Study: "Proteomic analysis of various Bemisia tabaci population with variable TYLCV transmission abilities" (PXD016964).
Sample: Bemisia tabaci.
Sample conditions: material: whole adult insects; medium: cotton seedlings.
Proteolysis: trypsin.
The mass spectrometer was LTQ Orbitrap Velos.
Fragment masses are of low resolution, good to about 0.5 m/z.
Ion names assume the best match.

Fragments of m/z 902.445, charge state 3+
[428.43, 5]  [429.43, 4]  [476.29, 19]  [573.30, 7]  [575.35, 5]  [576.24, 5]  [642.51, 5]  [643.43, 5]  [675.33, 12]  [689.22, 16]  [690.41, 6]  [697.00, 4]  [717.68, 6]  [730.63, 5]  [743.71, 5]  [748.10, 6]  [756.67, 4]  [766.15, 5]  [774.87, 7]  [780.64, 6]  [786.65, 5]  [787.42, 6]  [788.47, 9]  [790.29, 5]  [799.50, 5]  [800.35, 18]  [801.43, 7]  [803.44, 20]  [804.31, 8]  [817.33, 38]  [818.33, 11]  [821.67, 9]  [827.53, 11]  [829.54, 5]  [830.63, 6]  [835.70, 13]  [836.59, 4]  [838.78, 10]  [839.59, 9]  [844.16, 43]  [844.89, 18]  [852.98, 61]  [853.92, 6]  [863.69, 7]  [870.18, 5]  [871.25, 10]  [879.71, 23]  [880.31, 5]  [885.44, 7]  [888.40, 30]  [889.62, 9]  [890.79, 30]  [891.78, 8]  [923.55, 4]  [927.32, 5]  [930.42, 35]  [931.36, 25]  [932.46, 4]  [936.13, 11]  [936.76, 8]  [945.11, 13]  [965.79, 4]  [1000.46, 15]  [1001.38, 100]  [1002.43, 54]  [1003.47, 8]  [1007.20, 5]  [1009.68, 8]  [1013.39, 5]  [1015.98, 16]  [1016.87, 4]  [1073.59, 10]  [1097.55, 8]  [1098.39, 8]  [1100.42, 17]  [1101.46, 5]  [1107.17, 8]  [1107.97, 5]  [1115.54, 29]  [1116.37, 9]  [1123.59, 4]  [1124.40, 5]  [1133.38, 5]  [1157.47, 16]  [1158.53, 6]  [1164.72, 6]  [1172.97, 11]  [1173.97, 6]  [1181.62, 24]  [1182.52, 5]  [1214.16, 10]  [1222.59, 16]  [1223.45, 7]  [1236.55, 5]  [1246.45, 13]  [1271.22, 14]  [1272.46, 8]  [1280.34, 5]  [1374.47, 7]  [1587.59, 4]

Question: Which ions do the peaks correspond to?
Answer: {"1001.38": "y9+", "852.98": "b16++", "1002.43": "y9+ iso1", "844.16": "y16++", "817.33": "y7+", "930.42": "y8+", "888.40": "b17++", "1115.54": "b21++", "931.36": "y8+ iso1", "1181.62": "y22++", "803.44": "b15++", "800.35": "y7-NH3+", "1100.42": "y10+", "689.22": "y6+", "1157.47": "y11+", "1222.59": "b23++", "1015.98": "y19++", "1271.22": "b24-H2O++", "1246.45": "b11+", "945.11": "b18++", "675.33": "b6+", "818.33": "y7+ iso1", "1097.55": "y20++", "774.87": "b14++", "801.43": "y7-NH3+ iso1", "1158.53": "y11+ iso1", "690.41": "y6+ iso1", "717.68": "b13++", "1133.38": "b10+", "1101.46": "y10+ iso1", "1587.59": "b15-H2O+"}

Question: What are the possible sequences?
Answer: SKQPAYTNQDLGMNGVAIQNVDVDK
Conf.: 99%
Runners-up: -

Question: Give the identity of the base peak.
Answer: The ion y9+ accounts for m/z 1001.38: the last 9 residues (AIQNVDVDK), charge 1+.

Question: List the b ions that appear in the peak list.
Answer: b6, b10, b11, b13, b14, b15, b16, b17, b18, b21 and b23.